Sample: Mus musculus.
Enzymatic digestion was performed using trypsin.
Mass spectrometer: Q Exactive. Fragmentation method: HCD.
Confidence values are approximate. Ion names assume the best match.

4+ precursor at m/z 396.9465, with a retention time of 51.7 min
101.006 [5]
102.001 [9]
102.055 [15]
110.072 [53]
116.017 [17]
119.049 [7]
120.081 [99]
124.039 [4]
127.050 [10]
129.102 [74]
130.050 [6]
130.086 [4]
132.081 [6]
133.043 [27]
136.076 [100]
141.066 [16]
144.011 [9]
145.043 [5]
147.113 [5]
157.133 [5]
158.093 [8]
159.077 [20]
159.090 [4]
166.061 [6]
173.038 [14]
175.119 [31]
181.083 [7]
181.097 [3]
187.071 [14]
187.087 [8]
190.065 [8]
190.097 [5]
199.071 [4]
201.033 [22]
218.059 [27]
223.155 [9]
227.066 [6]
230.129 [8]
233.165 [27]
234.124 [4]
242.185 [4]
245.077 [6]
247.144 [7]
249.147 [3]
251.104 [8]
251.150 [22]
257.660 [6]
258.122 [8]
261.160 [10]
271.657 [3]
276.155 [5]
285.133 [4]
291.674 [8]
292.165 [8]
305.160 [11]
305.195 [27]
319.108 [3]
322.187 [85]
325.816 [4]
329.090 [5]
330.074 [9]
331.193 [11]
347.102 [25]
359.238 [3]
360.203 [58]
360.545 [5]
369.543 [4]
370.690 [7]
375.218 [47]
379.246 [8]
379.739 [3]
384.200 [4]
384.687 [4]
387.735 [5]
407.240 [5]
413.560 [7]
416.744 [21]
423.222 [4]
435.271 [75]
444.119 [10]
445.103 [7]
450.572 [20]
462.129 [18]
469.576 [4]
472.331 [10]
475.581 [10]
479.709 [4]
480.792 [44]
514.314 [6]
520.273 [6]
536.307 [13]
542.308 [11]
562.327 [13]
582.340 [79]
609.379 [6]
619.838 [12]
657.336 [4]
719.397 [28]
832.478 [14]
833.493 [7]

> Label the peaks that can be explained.
175.119 is y1+ | 322.187 is y2+ | 435.271 is y3+ | 582.340 is y4+ | 291.674 is y4++ | 719.397 is y5+ | 360.203 is y5++ | 832.478 is y6+ | 416.744 is y6++ | 480.792 is y7++ | 562.327 is y8++ | 375.218 is y8+++ | 619.838 is y9++ | 413.560 is y9+++ | 475.581 is y11+++ | 218.059 is b2+ | 347.102 is b3+ | 462.129 is b4+ | 158.093 is y1-NH3+ | 305.160 is y2-NH3+ | 329.090 is b3-H2O+ | 444.119 is b4-H2O+ | 133.043 is a1+ | 190.065 is a2+ | 319.108 is a3+ | 159.077 is internal GE-CO | 187.071 is internal GE | 223.155 is internal LH-CO | 227.066 is internal ED-H2O | 233.165 is internal FI-CO | 242.185 is internal KL | 245.077 is internal ED | 251.150 is internal LH | 261.160 is internal FI | 285.133 is internal HF | 292.165 is internal YK | 379.246 is internal KLH | 520.273 is internal DYKL | 542.308 is internal YKLH | 102.055 is imm(E) | 110.072 is imm(H) | 120.081 is imm(F) | 136.076 is imm(Y)

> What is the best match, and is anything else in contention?
* C[Carbamidomethyl]GEDYKLHFIFR | confident

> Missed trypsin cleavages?
The number of missed sites is 1: after K6.

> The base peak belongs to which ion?
The signal at m/z 136.076 corresponds to imm(Y), namely the immonium ion of tyrosine.

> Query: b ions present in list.
b2, b3 and b4.

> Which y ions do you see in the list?
y1, y2, y3, y4, y5, y6, y7, y8, y9 and y11.